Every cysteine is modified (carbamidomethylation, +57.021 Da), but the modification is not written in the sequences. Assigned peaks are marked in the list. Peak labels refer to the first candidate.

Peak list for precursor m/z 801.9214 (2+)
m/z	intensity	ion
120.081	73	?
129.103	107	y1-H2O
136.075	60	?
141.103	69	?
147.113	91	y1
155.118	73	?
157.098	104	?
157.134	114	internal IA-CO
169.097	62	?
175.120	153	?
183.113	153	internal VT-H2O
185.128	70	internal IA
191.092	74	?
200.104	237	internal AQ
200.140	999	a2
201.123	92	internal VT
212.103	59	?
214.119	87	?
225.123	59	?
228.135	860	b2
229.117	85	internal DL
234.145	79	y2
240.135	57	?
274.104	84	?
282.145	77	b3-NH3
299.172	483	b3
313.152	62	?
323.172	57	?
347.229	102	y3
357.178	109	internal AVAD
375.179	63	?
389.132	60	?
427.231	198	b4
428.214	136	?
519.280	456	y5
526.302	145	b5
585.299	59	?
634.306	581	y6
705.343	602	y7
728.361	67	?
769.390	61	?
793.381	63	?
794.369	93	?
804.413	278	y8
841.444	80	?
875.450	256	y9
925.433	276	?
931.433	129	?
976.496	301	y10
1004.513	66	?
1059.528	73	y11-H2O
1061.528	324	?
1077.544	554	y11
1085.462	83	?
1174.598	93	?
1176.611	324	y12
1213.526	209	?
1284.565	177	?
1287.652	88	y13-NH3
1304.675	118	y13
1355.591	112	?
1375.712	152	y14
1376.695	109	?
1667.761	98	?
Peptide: NIAQVTTAVADGDLSK
Reliability: 0.99
Modifications: none | Calculated mass: 1601.8261 Da | Backbone bonds with an ion: 13 of 15 | Protein match: histidine kinase (barA2, A0ABY3Z8S2) | Species: Streptomyces rimosus

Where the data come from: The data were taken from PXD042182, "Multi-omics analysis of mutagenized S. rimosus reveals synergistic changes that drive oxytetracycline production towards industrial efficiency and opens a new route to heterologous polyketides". The biological material was derived from Streptomyces rimosus subsp. rimosus. Experimental condition: material: cells. Protease used: trypsin. MS/MS acquired on Q Exactive HF. Multiply charged fragments may be listed at their singly charged m/z, since the data were charge-deconvoluted.